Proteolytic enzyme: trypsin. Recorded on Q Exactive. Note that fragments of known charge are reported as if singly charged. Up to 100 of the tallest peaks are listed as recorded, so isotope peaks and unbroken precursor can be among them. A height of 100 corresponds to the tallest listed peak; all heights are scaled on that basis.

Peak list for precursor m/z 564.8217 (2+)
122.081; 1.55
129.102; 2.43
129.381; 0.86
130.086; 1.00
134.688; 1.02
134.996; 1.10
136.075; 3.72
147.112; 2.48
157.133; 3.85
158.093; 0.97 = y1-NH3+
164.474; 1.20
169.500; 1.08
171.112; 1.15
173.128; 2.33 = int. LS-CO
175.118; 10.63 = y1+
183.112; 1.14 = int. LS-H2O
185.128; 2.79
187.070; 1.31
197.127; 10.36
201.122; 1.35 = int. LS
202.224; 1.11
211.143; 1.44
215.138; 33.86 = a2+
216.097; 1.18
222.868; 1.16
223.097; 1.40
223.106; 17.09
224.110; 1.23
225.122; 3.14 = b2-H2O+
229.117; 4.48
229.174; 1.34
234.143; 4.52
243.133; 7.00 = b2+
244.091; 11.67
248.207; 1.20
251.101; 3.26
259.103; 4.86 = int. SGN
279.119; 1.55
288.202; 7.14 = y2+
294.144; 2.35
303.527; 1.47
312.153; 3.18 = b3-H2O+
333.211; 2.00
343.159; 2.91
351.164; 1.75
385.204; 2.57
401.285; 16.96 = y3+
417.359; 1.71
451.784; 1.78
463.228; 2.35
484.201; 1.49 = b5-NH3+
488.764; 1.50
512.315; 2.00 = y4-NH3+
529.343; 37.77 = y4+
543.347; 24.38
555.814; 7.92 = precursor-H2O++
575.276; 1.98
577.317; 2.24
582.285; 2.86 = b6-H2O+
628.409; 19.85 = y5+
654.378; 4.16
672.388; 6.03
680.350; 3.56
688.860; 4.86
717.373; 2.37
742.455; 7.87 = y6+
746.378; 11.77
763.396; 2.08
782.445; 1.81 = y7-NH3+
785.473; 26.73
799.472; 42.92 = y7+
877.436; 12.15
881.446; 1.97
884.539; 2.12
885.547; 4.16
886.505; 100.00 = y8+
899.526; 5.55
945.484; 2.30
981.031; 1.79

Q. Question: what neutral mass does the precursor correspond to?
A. From (m/z − 1.00728) × 2 we get 1127.629 Da.

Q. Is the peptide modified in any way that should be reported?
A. No modifications to list.

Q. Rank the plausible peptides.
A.
#1 ELSGNVQLLR - 99%

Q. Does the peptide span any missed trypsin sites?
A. None present.

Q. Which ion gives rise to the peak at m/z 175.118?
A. What appears at m/z 175.118 is y1+, namely the last residue (R), charge 1+.

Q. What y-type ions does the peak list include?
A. y1, y2, y3, y4, y5, y6, y7 and y8.

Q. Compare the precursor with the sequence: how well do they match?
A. The calculated value is m/z 564.8222, and the resulting error is -0.9 ppm.